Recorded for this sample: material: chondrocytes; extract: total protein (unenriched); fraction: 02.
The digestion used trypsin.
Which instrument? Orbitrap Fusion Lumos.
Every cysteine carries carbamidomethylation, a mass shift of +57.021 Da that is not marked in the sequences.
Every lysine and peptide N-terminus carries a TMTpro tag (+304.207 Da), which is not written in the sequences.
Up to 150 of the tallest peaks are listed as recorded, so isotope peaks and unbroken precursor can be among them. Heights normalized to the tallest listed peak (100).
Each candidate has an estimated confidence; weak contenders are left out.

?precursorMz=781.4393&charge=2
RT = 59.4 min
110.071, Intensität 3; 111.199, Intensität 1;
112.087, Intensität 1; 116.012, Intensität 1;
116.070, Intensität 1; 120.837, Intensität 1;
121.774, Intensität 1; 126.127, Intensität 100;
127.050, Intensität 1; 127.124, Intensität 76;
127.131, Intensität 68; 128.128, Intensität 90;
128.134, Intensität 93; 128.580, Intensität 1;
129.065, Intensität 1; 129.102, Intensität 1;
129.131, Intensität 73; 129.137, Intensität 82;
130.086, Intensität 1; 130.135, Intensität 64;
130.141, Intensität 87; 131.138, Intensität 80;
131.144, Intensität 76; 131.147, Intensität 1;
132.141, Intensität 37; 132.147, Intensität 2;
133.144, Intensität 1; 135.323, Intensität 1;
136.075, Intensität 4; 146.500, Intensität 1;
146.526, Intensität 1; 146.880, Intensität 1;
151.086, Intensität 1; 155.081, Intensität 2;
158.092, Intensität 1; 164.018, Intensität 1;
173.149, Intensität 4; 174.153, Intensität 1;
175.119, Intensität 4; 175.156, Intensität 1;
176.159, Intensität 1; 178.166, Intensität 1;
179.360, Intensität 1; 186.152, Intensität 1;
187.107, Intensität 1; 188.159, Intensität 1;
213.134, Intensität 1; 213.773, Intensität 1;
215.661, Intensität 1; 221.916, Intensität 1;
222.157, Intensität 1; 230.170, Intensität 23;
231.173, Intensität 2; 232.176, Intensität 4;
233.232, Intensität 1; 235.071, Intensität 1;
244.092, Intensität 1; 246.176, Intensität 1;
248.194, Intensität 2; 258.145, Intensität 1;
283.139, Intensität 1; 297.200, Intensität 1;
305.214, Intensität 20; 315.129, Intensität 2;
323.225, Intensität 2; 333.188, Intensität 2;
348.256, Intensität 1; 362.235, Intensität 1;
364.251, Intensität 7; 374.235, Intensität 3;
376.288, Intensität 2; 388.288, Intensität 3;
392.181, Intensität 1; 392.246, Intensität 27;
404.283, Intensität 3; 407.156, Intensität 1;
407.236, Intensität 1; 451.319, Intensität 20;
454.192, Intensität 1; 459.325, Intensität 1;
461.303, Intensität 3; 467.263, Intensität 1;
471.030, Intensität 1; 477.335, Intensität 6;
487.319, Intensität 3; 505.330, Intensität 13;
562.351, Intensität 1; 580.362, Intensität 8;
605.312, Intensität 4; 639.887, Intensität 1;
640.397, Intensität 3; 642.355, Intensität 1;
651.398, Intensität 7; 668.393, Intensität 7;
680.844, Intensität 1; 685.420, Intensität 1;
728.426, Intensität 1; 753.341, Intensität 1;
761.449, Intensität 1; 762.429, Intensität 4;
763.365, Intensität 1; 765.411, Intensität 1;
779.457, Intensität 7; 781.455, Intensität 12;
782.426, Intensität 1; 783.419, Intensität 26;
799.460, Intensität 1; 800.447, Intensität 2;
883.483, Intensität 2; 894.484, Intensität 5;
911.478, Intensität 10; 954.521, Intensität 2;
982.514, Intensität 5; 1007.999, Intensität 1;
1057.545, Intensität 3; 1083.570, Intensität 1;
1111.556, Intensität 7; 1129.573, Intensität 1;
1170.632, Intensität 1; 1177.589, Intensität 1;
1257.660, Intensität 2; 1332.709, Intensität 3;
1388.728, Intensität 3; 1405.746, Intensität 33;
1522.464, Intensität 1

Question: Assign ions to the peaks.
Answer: 451.32: y1+ +K, 580.36: y2+ +E, 651.40: y3+ +A, 779.46: y4+ +Q, 894.48: y5+ +D, 1057.55: y6+ +Y, 1170.63: y7+ +L, 392.25: b1+ +S, 505.33: b2+ +L, 668.39: b3+ +Y, 783.42: b4+ +D, 911.48: b5+ +Q, 982.51: b6+ +A, 1111.56: b7+ +E, 562.35: y2-H2O+, 761.45: y4-H2O+, 762.43: y4-NH3+, 487.32: b2-H2O+, 765.41: b4-H2O+, 364.25: a1+, 477.34: a2+, 640.40: a3+, 883.48: a5+, 954.52: a6+, 244.09: internal-DQ, 315.13: internal-DQA, 392.18: internal-LYD, 407.16: internal-YDQ, 136.08: immonium Y, 305.21: tag ion, 126.13: tag reporter, 127.12: tag reporter, 127.13: tag reporter, 128.13: tag reporter, 128.13: tag reporter, 129.13: tag reporter, 129.14: tag reporter, 130.14: tag reporter, 130.14: tag reporter, 131.14: tag reporter, 131.14: tag reporter, 131.15: tag reporter, 132.14: tag reporter, 132.15: tag reporter, 133.14: tag reporter

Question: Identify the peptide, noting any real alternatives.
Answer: SLYDQAEK - secure

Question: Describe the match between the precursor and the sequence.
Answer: The theoretical m/z is 781.4395, which gives an error of -0.3 ppm.